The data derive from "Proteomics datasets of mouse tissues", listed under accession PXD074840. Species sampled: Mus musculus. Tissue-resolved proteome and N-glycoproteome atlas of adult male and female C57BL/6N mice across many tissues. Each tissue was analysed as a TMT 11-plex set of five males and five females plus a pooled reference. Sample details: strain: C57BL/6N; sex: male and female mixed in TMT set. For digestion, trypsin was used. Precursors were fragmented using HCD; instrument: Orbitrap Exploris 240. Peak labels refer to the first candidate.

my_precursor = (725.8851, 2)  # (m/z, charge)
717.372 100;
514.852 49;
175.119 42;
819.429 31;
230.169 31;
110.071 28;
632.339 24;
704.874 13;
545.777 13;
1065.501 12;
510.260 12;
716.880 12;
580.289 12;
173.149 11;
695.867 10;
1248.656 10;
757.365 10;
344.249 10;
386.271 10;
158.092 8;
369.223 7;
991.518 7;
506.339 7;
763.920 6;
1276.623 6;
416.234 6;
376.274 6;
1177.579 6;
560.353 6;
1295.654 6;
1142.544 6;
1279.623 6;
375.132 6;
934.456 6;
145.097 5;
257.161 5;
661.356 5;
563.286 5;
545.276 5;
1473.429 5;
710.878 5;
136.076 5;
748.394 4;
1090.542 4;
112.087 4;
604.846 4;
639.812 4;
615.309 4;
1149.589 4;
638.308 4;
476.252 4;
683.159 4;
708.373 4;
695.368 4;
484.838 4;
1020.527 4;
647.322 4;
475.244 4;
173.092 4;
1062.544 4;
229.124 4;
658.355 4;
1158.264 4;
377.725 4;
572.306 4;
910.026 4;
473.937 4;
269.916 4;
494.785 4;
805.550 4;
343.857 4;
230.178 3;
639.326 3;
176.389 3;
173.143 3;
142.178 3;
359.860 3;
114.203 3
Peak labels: 175.119 y1 +R, 661.356 y7, 748.394 y8 +S, 819.429 y9 +A, 934.456 y10 +D, 1065.501 y11 +M, 386.271 b1 +(+229.16)-R, 632.339 b3 +MD, 510.260 b8(2+), 1090.542 b9 +A, 545.777 b9(2+), 1177.579 b10 +S, 158.092 y1-NH3, 257.161 y2-NH3, 615.309 b3-NH3, 580.289 b10-H2O(2+), 1149.589 a10, 716.880 precursor-H2O(2+), 717.372 precursor-NH3(2+), 112.087 immonium R-NH3, 230.169 cleaved tag
Top candidate: (+229.16)-RMDASASAASVR 99%
Formula: C55[13C]4H104N19[15N]O20S
Theoretical neutral mass: 1449.7561 Da
Precursor mass error: -0.3 ppm
Share of listed intensity explained: 49%